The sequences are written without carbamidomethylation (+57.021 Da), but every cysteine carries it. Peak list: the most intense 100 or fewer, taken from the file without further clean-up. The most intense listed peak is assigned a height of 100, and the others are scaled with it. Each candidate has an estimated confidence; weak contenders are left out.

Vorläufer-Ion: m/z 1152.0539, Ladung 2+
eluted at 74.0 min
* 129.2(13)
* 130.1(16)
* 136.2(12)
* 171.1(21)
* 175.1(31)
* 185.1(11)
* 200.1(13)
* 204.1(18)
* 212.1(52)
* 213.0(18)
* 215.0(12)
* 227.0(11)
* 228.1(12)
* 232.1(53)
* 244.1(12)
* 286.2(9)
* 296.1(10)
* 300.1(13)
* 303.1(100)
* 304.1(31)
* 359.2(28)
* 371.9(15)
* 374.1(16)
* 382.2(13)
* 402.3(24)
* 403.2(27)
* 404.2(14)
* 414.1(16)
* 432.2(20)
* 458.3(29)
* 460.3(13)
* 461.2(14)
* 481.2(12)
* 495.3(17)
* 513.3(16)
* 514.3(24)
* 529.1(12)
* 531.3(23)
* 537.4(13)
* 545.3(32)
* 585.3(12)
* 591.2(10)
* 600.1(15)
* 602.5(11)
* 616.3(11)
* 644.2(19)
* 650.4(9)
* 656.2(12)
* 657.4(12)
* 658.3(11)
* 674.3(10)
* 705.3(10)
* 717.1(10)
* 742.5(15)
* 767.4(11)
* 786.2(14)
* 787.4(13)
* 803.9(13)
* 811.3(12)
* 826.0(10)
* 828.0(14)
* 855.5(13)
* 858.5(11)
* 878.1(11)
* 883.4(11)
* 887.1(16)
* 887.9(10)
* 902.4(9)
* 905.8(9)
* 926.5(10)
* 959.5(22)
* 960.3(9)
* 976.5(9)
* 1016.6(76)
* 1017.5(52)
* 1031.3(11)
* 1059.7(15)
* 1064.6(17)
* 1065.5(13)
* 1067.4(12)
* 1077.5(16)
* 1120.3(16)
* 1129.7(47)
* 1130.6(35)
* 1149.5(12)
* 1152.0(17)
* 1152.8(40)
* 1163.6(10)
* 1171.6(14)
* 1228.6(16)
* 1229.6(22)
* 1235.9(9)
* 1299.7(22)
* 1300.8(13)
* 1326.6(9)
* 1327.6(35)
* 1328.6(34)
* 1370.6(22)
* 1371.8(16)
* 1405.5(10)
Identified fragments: y1 175.1 | y3 359.2 | y4 458.3 | y8 902.4 | y9 959.5 | y10 1016.6 | y11 1129.7 | y12 1228.6 | y13 1299.7 | y13++ 650.4 | y14 1370.6 | y18++ 887.1 | b2 232.1 | b3 303.1 | b4 402.3 | b5 531.3 | b5-H2O 513.3 | b14-H2O 1326.6 | a2 204.1 | a4 374.1 | a10 976.5 | y9 M+1 960.3 | y10 M+1 1017.5 | y11 M+1 1130.6 | y13 M+1 1300.8 | y14 M+1 1371.8
Peptide: ACAVEPTGM(+15.99)AAVLGGDEAEVLAR - 0.99
Mods: oxidation on M9; Formula: C95H159N27O35S2; Calculated monoisotopic mass: 2302.0933 Da; Mass error: -0.0 ppm; Share of listed intensity explained: 39%; Cleavages seen: 14 of 22; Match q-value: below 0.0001; Order taken from the database: A1-C2, P6-M9, D16-E19, L21-A22

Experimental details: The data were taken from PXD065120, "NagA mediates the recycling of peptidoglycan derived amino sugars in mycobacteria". Sampled organism(s): Mycolicibacterium smegmatis. Sample conditions: material: whole cells; medium: Middlebrook 7H9; time: mid-exponential phase (OD600 0.8); genotype: nagA deletion mutant. Proteins were subjected to digestion with trypsin. Tandem mass spectra were obtained on Orbitrap Fusion. Fragments were measured at unit resolution, so match them within 0.5 m/z.